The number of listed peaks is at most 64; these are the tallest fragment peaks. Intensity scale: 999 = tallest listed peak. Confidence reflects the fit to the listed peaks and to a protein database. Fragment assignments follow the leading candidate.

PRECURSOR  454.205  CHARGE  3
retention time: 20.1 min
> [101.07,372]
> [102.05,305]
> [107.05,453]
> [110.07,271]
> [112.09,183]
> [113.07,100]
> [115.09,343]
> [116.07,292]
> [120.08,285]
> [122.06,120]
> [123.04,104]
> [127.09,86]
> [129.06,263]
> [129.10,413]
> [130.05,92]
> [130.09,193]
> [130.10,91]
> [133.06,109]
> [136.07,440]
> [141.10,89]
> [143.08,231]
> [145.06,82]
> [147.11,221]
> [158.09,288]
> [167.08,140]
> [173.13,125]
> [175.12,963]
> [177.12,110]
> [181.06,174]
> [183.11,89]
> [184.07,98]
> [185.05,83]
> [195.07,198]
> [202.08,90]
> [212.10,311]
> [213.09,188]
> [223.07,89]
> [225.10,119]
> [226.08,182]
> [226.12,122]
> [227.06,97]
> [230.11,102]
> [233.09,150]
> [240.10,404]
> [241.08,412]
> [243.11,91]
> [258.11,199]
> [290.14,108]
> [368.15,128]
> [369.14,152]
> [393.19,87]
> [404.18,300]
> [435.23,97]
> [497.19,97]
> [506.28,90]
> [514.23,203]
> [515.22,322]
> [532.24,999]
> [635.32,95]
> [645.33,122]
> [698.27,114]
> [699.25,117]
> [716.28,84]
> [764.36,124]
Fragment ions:
a1: 101.07
imm. E: 102.05
imm. R-NH3: 112.09
y1-NH3: 158.09
y1: 175.12
int(NS-H2O): 184.07
int(NS): 202.08
a2: 230.11
b2-H2O: 240.10
b2-NH3: 241.08
int(QN): 243.11
b2: 258.11
y2: 290.14
b3-H2O: 368.15
b3-NH3: 369.14
y3: 404.18
b4-H2O: 497.19
y4-H2O: 514.23
y4: 532.24
y5: 645.33
b6-H2O: 698.27
b6-NH3: 699.25
b6: 716.28
Matches:
#1 QEQENSLQNDR	probable, 90%
Elemental formula: C52H85N19O24 | Calculated mass: 1359.6015 Da | Intensity explained: 45% | Backbone bonds with an ion: 6 of 10 | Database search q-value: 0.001 | Precursor neutral mass: 1359.593 Da | Order not fixed by the main ion series: Q1-E2, Q3-S6

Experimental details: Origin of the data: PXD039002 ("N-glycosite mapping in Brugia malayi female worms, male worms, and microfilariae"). The sample is from Brugia malayi. Peptides were produced with trypsin as the protease. Instrument used: Q Exactive. Fragmentation used: HCD.